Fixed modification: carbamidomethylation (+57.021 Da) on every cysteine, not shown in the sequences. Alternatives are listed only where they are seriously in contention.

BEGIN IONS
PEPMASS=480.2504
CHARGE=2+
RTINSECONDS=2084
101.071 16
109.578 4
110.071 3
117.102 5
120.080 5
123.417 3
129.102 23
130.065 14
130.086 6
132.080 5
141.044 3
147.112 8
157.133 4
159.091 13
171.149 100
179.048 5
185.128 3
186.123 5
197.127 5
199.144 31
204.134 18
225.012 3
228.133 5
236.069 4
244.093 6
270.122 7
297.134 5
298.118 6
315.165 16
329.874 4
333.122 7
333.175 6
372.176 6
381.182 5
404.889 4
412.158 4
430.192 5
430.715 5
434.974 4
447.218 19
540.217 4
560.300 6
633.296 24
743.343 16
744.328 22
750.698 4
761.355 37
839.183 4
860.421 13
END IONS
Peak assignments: 147.112 (y1); 204.134 (y2); 333.175 (y3); 447.218 (y4); 633.296 (y5); 761.355 (y6); 381.182 (y6++); 860.421 (y7); 430.715 (y7++); 199.144 (b2); 129.102 (y1-H2O); 130.086 (y1-NH3); 186.123 (y2-H2O); 315.165 (y3-H2O); 430.192 (y4-NH3); 743.343 (y6-H2O); 744.328 (y6-NH3); 372.176 (y6-H2O++); 171.149 (a2); 228.133 (VQ internal); 244.093 (NE internal); 101.071 (Q immonium); 159.091 (W immonium)
Proposed peptide: VVQWNEGK (confidence 99%)
Error: -1.0 ppm; Intensity explained: 76%; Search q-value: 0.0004; Species: Brugia malayi; Order not fixed by the main ion series: none

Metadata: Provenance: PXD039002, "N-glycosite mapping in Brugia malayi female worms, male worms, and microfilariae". Sample organism: Brugia malayi. Experimental condition: material: whole worms; time: adult female; treatment: PNGase F deglycosylation in 18O water; extract: total tryptic peptides (no enrichment). The sample was digested using trypsin. The instrument was Q Exactive, and the fragmentation method was HCD.